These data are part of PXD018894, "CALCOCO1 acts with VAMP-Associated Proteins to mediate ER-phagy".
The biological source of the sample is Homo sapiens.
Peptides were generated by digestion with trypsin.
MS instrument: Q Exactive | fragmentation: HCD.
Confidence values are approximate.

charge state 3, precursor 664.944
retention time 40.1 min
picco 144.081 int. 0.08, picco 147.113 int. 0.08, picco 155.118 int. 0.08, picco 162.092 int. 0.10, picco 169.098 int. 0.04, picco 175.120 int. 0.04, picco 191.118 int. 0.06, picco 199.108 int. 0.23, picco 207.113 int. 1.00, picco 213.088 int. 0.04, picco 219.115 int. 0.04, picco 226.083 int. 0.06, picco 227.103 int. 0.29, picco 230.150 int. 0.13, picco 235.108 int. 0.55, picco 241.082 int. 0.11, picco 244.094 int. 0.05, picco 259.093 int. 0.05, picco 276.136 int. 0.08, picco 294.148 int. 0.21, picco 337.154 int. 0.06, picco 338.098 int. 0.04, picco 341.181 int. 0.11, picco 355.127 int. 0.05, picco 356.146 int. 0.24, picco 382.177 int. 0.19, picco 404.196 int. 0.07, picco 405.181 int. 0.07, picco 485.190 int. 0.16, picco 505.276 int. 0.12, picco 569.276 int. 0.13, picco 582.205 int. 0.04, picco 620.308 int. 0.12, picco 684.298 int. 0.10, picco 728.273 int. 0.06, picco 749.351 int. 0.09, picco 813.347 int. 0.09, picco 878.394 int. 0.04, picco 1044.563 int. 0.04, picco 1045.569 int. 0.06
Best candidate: SFFAPEEENEEDFQM(ox)K [fairly confident, 90%]
PTMs: oxidation on M15
Bonds covered: 7 of 15
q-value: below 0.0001
Neutral mass: 1991.810 Da
Order not fixed by the main ion series: S1-F2, A4-E10, F13-Q14
Marked peaks:
picco 144.081 int. 0.08 [unassigned], picco 147.113 int. 0.08 [y1], picco 155.118 int. 0.08 [unassigned], picco 162.092 int. 0.10 [unassigned], picco 169.098 int. 0.04 [int AP], picco 175.120 int. 0.04 [unassigned], picco 191.118 int. 0.06 [int FA-CO], picco 199.108 int. 0.23 [int PE-CO], picco 207.113 int. 1.00 [a2], picco 213.088 int. 0.04 [unassigned], picco 219.115 int. 0.04 [int FA], picco 226.083 int. 0.06 [int EN-H2O], picco 227.103 int. 0.29 [int PE], picco 230.150 int. 0.13 [y2-CH4SO], picco 235.108 int. 0.55 [b2], picco 241.082 int. 0.11 [int EE-H2O], picco 244.094 int. 0.05 [int EN], picco 259.093 int. 0.05 [int EE], picco 276.136 int. 0.08 [y2-H2O], picco 294.148 int. 0.21 [y2], picco 337.154 int. 0.06 [unassigned], picco 338.098 int. 0.04 [unassigned], picco 341.181 int. 0.11 [unassigned], picco 355.127 int. 0.05 [unassigned], picco 356.146 int. 0.24 [int PEE], picco 382.177 int. 0.19 [b3], picco 404.196 int. 0.07 [y3-H2O], picco 405.181 int. 0.07 [y3-NH3], picco 485.190 int. 0.16 [int PEEE], picco 505.276 int. 0.12 [y4-CH4SO], picco 569.276 int. 0.13 [y4], picco 582.205 int. 0.04 [unassigned], picco 620.308 int. 0.12 [y5-CH4SO], picco 684.298 int. 0.10 [y5], picco 728.273 int. 0.06 [int PEEENE], picco 749.351 int. 0.09 [y6-CH4SO], picco 813.347 int. 0.09 [y6], picco 878.394 int. 0.04 [y7-CH4SO], picco 1044.563 int. 0.04 [unassigned], picco 1045.569 int. 0.06 [unassigned]